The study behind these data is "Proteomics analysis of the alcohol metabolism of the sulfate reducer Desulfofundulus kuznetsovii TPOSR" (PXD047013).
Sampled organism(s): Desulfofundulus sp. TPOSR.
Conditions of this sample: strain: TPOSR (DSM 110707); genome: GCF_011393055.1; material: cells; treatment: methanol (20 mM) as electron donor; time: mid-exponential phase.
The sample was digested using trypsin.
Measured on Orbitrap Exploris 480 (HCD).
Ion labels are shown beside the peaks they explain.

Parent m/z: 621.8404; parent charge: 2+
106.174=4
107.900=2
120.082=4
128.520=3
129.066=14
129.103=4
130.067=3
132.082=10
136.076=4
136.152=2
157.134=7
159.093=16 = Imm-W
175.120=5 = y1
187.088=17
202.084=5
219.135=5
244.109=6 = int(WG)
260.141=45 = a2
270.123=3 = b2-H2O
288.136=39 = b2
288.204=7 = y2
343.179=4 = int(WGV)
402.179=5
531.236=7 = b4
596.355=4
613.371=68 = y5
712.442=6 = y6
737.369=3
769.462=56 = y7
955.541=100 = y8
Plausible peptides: {"TWWGVPVELR": "high"}
Elemental formula: C60H87N15O14 | Error: +8.5 ppm | Bond coverage: 6 of 9 | Measured neutral mass: 1241.666 Da | Order not fixed by the main ion series: T1-W2, P6-E8